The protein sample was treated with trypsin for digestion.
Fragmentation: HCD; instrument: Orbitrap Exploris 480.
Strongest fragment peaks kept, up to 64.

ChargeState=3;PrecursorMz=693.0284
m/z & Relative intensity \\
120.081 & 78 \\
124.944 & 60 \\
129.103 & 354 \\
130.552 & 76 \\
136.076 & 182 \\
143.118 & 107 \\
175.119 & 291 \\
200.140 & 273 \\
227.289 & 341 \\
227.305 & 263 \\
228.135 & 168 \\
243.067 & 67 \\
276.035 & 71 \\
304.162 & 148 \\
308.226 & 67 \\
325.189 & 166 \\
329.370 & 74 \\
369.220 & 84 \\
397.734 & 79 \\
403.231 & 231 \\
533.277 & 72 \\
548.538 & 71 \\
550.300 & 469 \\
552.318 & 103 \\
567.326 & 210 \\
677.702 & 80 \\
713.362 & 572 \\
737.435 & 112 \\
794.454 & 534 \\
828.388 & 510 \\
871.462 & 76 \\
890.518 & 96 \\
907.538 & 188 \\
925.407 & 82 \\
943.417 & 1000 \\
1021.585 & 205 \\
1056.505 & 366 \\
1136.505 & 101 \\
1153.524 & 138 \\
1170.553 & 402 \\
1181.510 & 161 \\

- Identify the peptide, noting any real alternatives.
  KNPLNLGGINLDDYFVER
Confidence: 99%

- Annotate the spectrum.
  - immonium F, 120.081
- immonium Y, 136.076
- y1, 175.119
- internal-LN-CO, 200.140
- internal-LN, 228.135
- y2, 304.162
- internal-NPL, 325.189
- b7^2+, 369.220
- b8^2+, 397.734
- y3, 403.231
- y4-NH3, 533.277
- y4, 550.300
- internal-PLNLGG, 552.318
- b5, 567.326
- y5, 713.362
- b7, 737.435
- b8, 794.454
- y6, 828.388
- b9-NH3, 890.518
- b9, 907.538
- y7-H2O, 925.407
- y7, 943.417
- b10, 1021.585
- y8, 1056.505
- y9-NH3, 1153.524
- y9, 1170.553

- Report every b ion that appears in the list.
  b5, b7, b8, b9 and b10.

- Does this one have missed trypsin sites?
  The number of missed sites is 1: after K1.

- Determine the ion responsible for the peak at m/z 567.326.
  The peak at m/z 567.326 comes from b5, that is, the first 5 residues (KNPLN), charge 1+.

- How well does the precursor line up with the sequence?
  m/z calculated: 693.0286. Resulting error: -0.3 ppm.